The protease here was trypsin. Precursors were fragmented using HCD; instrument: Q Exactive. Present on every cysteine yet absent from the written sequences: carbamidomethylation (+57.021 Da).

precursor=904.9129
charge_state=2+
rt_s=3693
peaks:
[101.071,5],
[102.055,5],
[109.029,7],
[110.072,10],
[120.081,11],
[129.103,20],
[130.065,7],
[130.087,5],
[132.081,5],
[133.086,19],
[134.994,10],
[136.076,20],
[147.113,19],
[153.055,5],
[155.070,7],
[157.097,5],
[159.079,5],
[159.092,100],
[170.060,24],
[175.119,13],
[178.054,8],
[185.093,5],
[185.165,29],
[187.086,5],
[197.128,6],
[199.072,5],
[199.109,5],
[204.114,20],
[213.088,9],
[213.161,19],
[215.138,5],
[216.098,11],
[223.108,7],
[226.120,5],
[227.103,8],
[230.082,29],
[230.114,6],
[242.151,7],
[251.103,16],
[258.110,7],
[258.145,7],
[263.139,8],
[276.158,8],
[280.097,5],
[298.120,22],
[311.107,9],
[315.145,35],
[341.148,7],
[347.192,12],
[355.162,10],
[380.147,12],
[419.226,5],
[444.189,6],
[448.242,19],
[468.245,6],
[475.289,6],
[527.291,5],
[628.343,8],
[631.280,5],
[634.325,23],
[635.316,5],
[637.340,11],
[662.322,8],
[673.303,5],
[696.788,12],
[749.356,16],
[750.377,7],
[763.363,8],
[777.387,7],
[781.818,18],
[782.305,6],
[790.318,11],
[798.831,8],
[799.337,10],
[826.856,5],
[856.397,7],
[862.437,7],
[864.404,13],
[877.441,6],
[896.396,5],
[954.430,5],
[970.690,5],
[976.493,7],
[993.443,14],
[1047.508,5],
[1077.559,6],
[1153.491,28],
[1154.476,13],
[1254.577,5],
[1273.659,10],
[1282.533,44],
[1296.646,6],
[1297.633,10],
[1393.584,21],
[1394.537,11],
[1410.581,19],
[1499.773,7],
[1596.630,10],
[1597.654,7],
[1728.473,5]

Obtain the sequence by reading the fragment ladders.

The precursor at m/z 904.9129 with charge 2+ has a neutral mass of 1807.811 Da.

Reading the y ions from the C-terminus, with water plus a proton (19.018) as the start:
y1 147.113: +128.095 = K
y2 276.158: +129.045 = E
y3 347.192: +71.034 = A
y4 448.242: +101.050 = T
y5 634.325: +186.083 = W
y6 763.363: +129.038 = E
y7 864.404: +101.041 = T
y8 993.443: +129.039 = E
y9 1153.491: +160.048 = C(+57.02)
y10 1282.533: +129.042 = E
y11 1410.581: +128.048 = Q
From the final y ion to the whole peptide (MH+): 398.24 = residues left unassigned

Take a proton (1.007) as the start and read the b series from the N-terminus:
b2 213.161: +212.154 = a gap consistent with L/I + V
b4 527.291: +314.130 = a gap consistent with Q + W

The complement of y 1410.581 lies 186.08 from b 213.161: W

Reading, N- to C-terminus: [212.154]WQECETEWTAEK (unresolved stretches are given as masses).

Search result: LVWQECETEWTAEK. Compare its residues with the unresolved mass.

The gap of 212.154 is LV, calculated 212.152.
The whole peptide comes to 1807.809 Da, against 1807.811 measured.

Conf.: 99%
Peak identities:
147.113,y1+ +K
276.158,y2+ +E
347.192,y3+ +A
448.242,y4+ +T
634.325,y5+ +W
763.363,y6+ +E
864.404,y7+ +T
993.443,y8+ +E
1153.491,y9+ +C
1282.533,y10+ +E
1410.581,y11+ +Q
798.831,y12++ +W
213.161,b2+ +LV
527.291,b4+ +WQ
129.103,y1-H2O+
130.087,y1-NH3+
258.145,y2-H2O+
1393.584,y11-NH3+
696.788,y11-H2O++
790.318,y12-NH3++
799.337,b6-NH3+
185.165,a2+
896.396,precursor-NH3++
444.189,int WQE
101.071,imm(Q)
102.055,imm(E)
159.092,imm(W)